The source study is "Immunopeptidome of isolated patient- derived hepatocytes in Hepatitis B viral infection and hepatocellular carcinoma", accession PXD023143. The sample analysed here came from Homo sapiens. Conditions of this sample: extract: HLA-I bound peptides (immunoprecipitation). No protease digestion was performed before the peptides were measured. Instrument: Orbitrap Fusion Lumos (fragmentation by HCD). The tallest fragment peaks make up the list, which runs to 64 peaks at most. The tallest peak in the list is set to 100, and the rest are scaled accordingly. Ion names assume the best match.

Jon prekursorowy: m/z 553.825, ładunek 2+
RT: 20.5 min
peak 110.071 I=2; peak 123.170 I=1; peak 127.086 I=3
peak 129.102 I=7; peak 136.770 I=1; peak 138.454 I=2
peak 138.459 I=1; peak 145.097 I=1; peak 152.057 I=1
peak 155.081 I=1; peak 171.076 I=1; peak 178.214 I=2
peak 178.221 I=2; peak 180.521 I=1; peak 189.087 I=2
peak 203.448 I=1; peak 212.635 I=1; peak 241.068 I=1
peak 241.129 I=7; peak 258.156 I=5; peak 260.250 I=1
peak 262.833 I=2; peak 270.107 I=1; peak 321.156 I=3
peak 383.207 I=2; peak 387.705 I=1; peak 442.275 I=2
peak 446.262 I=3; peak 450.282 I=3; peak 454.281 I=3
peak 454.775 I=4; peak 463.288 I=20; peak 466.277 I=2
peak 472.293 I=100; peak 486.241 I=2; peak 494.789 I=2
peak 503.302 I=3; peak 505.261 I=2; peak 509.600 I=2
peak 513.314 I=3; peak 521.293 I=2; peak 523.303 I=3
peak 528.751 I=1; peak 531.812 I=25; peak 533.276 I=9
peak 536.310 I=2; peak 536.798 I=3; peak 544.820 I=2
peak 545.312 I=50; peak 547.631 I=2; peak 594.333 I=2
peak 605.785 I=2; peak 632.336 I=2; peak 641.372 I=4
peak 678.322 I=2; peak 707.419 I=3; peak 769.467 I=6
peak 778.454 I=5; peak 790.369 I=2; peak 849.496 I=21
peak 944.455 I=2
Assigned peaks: 466.277 y3 +KRY | 594.333 y4 +Q | 707.419 y5 +L | 778.454 y6 +A | 849.496 y7 +A | 503.302 y8^2 +R | 258.156 b2 +TR | 513.314 b5 +AAL | 641.372 b6 +Q | 769.467 b7 +K | 463.288 b8^2 +R | 321.156 y2-NH3 | 494.789 y8-NH3^2 | 241.129 b2-NH3 | 383.207 b4-NH3 | 454.281 b8-H2O^2 | 454.775 b8-NH3^2 | 544.820 p-H2O^2 | 545.312 p-NH3^2
Assignment: TRAALQKRY (almost certain)
Mods: none | Elemental formula: C48H83N17O13 | Intensity explained: 41% | Backbone bonds with an ion: 8 of 8 | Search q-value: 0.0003 | Protein: Rho-related GTP-binding protein RhoB (RHOB, P62745) | Location: 175-183 | Protein's organism: Homo sapiens